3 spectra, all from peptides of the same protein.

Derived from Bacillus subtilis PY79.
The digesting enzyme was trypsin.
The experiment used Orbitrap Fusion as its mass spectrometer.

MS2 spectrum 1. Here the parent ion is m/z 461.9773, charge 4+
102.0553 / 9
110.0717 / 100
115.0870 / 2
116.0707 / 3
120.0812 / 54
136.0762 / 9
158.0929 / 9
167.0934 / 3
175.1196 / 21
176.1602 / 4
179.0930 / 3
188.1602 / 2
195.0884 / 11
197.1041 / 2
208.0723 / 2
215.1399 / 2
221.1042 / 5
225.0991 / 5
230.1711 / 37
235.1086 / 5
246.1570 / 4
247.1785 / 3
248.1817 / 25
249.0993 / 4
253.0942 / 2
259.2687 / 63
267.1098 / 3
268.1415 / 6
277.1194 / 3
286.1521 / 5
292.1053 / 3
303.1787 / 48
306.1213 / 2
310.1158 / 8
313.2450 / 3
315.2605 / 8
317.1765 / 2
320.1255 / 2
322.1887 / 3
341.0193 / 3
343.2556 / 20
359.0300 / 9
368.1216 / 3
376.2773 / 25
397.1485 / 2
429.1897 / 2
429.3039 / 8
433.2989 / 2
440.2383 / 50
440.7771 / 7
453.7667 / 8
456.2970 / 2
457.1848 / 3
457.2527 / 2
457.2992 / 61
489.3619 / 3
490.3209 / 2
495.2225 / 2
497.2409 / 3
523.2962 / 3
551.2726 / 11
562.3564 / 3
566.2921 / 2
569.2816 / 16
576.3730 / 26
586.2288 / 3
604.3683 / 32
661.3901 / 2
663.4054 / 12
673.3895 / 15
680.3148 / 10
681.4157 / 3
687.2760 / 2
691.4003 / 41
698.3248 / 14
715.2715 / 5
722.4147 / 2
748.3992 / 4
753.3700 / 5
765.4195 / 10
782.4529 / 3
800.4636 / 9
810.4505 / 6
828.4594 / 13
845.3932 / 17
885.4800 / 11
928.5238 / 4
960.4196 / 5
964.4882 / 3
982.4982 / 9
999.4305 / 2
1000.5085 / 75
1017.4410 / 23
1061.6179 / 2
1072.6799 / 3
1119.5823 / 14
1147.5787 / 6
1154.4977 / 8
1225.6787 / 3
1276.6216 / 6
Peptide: (tmt)-LNFSHGDFEEHGAR (secure, 99%)
Marked peaks: {"175.1196": "y1", "246.1570": "y2", "303.1787": "y3", "440.2383": "y4", "569.2816": "y5", "698.3248": "y6", "845.3932": "y7", "960.4196": "y8", "1017.4410": "y9", "1154.4977": "y10", "343.2556": "b1", "457.2992": "b2", "604.3683": "b3", "691.4003": "b4", "828.4594": "b5", "885.4800": "b6", "1000.5085": "b7", "1147.5787": "b8", "1276.6216": "b9", "158.0929": "y1-NH3", "286.1521": "y3-NH3", "551.2726": "y5-H2O", "680.3148": "y6-H2O", "999.4305": "y9-H2O", "673.3895": "b4-H2O", "810.4505": "b5-H2O", "982.4982": "b7-H2O", "315.2605": "a1", "429.3039": "a2", "576.3730": "a3", "663.4054": "a4", "800.4636": "a5", "1119.5823": "a8", "167.0934": "internal-HG-CO", "195.0884": "internal-HG", "197.1041": "internal-SH-CO", "225.0991": "internal-SH", "235.1086": "internal-FS", "249.0993": "internal-EH-H2O", "267.1098": "internal-EH", "277.1194": "internal-FE", "310.1158": "internal-HGD", "320.1255": "internal-GDF", "397.1485": "internal-SHGD", "429.1897": "internal-FSHG", "457.1848": "internal-HGDF", "102.0553": "Imm-E", "110.0717": "Imm-H", "120.0812": "Imm-F", "230.1711": "intact tag"}

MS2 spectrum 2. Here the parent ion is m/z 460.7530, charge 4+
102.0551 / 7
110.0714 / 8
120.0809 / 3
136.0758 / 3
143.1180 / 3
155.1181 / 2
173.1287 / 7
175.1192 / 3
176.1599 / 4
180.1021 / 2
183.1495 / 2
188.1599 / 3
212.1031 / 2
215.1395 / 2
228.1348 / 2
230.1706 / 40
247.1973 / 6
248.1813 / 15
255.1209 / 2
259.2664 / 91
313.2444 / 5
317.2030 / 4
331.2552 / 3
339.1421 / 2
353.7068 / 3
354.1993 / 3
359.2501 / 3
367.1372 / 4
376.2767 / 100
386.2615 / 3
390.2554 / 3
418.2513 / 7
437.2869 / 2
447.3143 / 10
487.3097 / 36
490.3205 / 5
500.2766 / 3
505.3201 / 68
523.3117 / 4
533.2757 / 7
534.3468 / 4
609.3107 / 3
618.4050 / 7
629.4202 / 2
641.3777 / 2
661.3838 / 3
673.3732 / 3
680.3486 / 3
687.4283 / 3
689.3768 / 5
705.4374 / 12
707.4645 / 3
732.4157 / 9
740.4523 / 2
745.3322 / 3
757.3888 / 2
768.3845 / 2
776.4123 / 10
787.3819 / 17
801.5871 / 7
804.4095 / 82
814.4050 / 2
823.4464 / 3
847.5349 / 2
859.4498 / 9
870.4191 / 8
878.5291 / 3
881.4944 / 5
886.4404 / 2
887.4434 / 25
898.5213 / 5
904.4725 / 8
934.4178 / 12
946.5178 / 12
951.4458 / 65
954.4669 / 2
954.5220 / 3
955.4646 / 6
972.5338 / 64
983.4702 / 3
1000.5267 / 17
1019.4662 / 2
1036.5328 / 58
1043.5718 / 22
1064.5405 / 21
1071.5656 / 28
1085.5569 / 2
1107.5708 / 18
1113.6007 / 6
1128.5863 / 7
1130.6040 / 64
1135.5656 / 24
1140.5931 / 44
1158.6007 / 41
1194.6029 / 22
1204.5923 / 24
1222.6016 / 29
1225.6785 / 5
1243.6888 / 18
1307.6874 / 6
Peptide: (tmt)-STDRDM(ox)IASLEK(tmt) (secure, 99%)
Marked peaks: {"376.2767": "y1", "505.3201": "y2", "618.4050": "y3", "705.4374": "y4", "317.2030": "b1", "418.2513": "b2", "533.2757": "b3", "689.3768": "b4", "804.4095": "b5", "951.4458": "b6", "1135.5656": "b8", "1222.6016": "b9", "359.2501": "y1-NH3", "487.3097": "y2-H2O", "687.4283": "y4-H2O", "787.3819": "b5-NH3", "887.4434": "b6-CH4SO", "934.4178": "b6-NH3", "1000.5267": "b7-CH4SO", "1071.5656": "b8-CH4SO", "1158.6007": "b9-CH4SO", "1204.5923": "b9-H2O", "390.2554": "a2", "661.3838": "a4", "776.4123": "a5", "1107.5708": "a8", "1194.6029": "a9", "102.0551": "Imm-E", "230.1706": "intact tag"}

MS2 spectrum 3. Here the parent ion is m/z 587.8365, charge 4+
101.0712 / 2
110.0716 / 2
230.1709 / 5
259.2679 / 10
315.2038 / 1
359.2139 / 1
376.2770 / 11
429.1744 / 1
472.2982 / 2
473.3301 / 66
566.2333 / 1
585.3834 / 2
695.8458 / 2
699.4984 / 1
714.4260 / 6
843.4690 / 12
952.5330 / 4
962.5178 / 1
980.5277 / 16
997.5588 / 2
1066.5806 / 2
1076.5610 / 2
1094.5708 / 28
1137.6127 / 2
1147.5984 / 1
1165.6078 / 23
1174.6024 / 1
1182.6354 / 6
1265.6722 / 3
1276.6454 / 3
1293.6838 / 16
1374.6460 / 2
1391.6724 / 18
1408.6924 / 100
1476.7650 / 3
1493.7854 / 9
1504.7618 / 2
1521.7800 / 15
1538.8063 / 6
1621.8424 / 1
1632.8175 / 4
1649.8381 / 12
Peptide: (tmt)-ELLEEHNAQDIQIIPK(tmt) (secure, 99%)
Marked peaks: {"376.2770": "y1", "473.3301": "y2", "699.4984": "y4", "359.2139": "b1", "472.2982": "b2", "585.3834": "b3", "714.4260": "b4", "843.4690": "b5", "980.5277": "b6", "1094.5708": "b7", "1165.6078": "b8", "1408.6924": "b10", "1521.7800": "b11", "1649.8381": "b12", "962.5178": "b6-H2O", "1076.5610": "b7-H2O", "1147.5984": "b8-H2O", "1276.6454": "b9-NH3", "1391.6724": "b10-NH3", "695.8458": "b10-H2O²⁺", "1504.7618": "b11-NH3", "1632.8175": "b12-NH3", "952.5330": "a6", "1066.5806": "a7", "1137.6127": "a8", "1493.7854": "a11", "1621.8424": "a12", "429.1744": "internal-NAQD", "101.0712": "Imm-Q", "110.0716": "Imm-H", "230.1709": "intact tag"}

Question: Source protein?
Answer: Pyruvate kinase (pyk, P80885).

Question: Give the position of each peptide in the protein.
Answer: LNFSHGDFEEHGAR (33-46), ELLEEHNAQDIQIIPK (205-220), STDRDMIASLEK (514-525).

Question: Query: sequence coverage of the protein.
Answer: In residues: 42 of 585, or 7%.